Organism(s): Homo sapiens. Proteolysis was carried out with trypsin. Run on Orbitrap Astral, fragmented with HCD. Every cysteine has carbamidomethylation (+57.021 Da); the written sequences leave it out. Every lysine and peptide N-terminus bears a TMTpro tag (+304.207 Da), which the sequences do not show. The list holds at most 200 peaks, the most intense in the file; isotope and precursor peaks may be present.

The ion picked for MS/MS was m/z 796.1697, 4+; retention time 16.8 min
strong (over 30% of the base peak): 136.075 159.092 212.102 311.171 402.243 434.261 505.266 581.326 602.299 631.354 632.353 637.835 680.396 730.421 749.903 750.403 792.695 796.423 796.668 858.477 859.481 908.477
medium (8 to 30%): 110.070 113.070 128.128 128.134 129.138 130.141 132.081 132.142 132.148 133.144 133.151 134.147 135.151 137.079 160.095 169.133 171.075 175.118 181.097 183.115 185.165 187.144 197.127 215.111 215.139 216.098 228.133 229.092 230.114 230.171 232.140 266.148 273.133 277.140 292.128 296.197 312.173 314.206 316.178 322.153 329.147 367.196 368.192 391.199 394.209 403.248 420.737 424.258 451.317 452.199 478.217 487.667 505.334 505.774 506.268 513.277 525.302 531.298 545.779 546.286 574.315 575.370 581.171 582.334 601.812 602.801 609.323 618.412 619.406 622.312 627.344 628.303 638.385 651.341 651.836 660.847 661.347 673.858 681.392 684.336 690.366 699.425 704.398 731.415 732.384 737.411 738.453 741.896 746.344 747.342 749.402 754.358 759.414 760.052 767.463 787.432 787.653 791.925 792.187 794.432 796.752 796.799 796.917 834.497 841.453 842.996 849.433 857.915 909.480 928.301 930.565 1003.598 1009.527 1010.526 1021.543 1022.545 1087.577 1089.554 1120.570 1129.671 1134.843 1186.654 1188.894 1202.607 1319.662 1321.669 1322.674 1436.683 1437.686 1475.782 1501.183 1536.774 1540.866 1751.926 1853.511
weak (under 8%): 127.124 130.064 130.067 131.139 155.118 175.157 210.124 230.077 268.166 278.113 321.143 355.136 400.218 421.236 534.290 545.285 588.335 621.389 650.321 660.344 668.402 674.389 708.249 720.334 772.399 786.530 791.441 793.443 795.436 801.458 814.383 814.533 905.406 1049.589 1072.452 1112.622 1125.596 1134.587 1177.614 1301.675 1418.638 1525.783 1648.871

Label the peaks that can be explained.
y1 175.118; y2 232.140; y4 402.243; y6 631.354; y6^2 316.178; y7 730.421; y8 858.477; y9 1021.543; y11 1321.669; y11^2 661.347; y12 1436.683; y14 1648.871; b1 434.261; b2 581.326; b3 680.396; b4 737.411; b5 794.432; b6 908.477; b7 1009.527; y2-NH3 215.111; y5-NH3 513.277; y8-NH3 841.453; y8-H2O^2 420.737; b8-NH3 1089.554; b9-H2O 1202.607; b10-H2O 1301.675; parent-NH3^4 791.925; LT-CO internal 187.144; LT-H2O internal 197.127; PN internal 212.102; LT internal 215.139; NT internal 216.098; QV internal 228.133; GGN internal 229.092; DN internal 230.077; TQ internal 230.114; YQ internal 292.128; VLT-H2O internal 296.197; PNV internal 311.171; VLT internal 314.206; VDN internal 329.147; YQV internal 391.199; TQGI internal 400.218; PNVL internal 424.258; PNVLT internal 525.302; PNVLTL internal 638.385; Y immonium 136.075; W immonium 159.092; reporter 127.124; reporter 128.128; reporter 128.134; reporter 129.138; reporter 130.141; reporter 131.139; reporter 132.142; reporter 132.148; reporter 133.144; reporter 133.151; reporter 134.147; reporter 135.151; Y immonium 13C 137.079; W immonium 13C 160.095; PNV internal 13C 312.173; y4 13C 403.248; y8-H2O^2 13C 421.236; b2 13C 582.334; y6 13C 632.353; b5 13C 795.436; y8 13C 859.481; b6 13C 909.480; b7 13C 1010.526; y9 13C 1022.545; y11 13C 1322.674; y12 13C 1437.686

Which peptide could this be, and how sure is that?
EFVGGNTPNVLTLVDNWYQVTQGIGR
Confidence in the match: near certain

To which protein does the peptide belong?
Apolipoprotein L2 (APOL2, Q9BQE5), residues 197 to 222.